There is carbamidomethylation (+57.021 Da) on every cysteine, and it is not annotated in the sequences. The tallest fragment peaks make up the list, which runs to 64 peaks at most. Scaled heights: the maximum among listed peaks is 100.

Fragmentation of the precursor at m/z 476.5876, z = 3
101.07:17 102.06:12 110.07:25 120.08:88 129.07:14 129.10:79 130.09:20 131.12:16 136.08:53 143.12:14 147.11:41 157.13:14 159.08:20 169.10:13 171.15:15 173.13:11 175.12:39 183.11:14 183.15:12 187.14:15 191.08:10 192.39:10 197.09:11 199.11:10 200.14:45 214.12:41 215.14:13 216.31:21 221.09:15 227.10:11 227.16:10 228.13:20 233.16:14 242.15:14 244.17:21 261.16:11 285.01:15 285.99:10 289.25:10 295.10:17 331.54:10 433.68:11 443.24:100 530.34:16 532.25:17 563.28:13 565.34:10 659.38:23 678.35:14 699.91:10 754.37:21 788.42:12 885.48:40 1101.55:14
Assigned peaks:
m/z 175.12: y1
m/z 530.34: y4
m/z 659.38: y5
m/z 788.42: y6
m/z 885.48: y7
m/z 443.24: y7^2
m/z 1101.55: y9
m/z 214.12: b2
m/z 197.09: b2-NH3
m/z 102.06: imm E
Candidate: VNITDPEELNKR
Certainty: 0.99
PTMs: none
Calculated mass: 1426.7416 Da
Bond coverage: 7 of 11
Protein match: Tr-type G domain-containing protein (H312_02492, A0A059EYL3)
Residues: 403-414
Order not shown by the fragments: V1-N2, T4-D5, L9-K11

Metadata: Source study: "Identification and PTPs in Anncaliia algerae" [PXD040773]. The sample was prepared from Anncaliia algerae. The sample: material: purified polar tubes from germinated spores; extract: total extract: 2.5% SDS with 100 mM DTT. Proteolysis: trypsin. Instrument and fragmentation method: Q Exactive HF, HCD.